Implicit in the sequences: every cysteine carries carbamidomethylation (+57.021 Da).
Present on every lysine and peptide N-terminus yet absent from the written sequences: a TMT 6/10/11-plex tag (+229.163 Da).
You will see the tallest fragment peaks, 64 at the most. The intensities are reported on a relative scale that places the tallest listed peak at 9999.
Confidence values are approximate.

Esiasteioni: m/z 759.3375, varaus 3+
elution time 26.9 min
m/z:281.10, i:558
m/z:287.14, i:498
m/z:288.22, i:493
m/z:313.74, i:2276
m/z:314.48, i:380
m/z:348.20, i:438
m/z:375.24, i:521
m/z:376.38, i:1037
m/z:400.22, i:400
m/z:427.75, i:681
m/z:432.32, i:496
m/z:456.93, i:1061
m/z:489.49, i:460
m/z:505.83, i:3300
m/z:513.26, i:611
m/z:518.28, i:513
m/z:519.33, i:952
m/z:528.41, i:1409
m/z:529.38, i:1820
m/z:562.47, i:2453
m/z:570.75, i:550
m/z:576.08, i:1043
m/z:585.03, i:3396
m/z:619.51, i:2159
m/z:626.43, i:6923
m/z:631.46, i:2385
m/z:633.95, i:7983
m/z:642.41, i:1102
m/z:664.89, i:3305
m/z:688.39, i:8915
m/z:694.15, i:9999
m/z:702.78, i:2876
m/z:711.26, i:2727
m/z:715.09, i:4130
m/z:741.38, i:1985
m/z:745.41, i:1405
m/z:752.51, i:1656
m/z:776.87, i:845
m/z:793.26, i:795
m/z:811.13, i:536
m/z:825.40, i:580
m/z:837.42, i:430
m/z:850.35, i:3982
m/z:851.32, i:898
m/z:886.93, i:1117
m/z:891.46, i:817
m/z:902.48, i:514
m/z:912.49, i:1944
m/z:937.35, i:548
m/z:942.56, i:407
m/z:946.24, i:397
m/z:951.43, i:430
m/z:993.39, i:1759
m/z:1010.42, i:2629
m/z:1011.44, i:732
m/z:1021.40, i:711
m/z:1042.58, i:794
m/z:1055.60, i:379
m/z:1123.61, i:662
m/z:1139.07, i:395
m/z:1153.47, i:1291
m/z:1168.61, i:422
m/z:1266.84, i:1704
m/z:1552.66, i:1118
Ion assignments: 313.74 -> y6++; 348.20 -> y7-H3PO4++; 375.24 -> y3; 432.32 -> y4; 456.93 -> y9-H3PO4++; 505.83 -> y9++; 513.26 -> y10-H3PO4++; 518.28 -> b3; 528.41 -> b9-H3PO4++; 529.38 -> y5; 562.47 -> y10++; 585.03 -> b10-H3PO4++; 619.51 -> y11++; 626.43 -> y6; 631.46 -> b4; 633.95 -> b10++; 664.89 -> b11-H3PO4++; 688.39 -> b5; 711.26 -> y13++; 752.51 -> y8-H3PO4; 776.87 -> b13-H3PO4++; 793.26 -> y7; 825.40 -> b14-H3PO4++; 837.42 -> b6-H2O; 850.35 -> y8; 851.32 -> y8 13C; 902.48 -> b16-H3PO4++; 912.49 -> y9-H3PO4; 942.56 -> b16-H2O++; 946.24 -> b17-H3PO4++; 951.43 -> b16++; 993.39 -> y9-NH3; 1010.42 -> y9; 1011.44 -> y9 13C; 1021.40 -> b8-H2O; 1042.58 -> b18-H2O++; 1055.60 -> b9-H3PO4; 1123.61 -> y10; 1153.47 -> b9; 1168.61 -> b10-H3PO4; 1552.66 -> b13-H3PO4
Sequences that fit:
  NSSLGS[Phospho]PSNLCGS[Phospho]PPGSIR [very strong]
Elemental formula: C84[13C]4H149N26[15N]O37P2S
Calculated mass: 2274.9908 Da
Precursor error: -0.1 ppm
Explained intensity: 69%
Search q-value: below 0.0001
Protein match: RING finger protein unkempt homolog (UNK, Q9C0B0)
Taxon: Homo sapiens
Neutral mass: 2274.991 Da
Residues the ladder does not order: N1-S3, P7-S8, S17-R19

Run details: The sample is from Homo sapiens. The proteins underwent trypsin digestion. The instrument in this experiment was Orbitrap Fusion Lumos. Expect fragment mass errors of up to 0.5 m/z.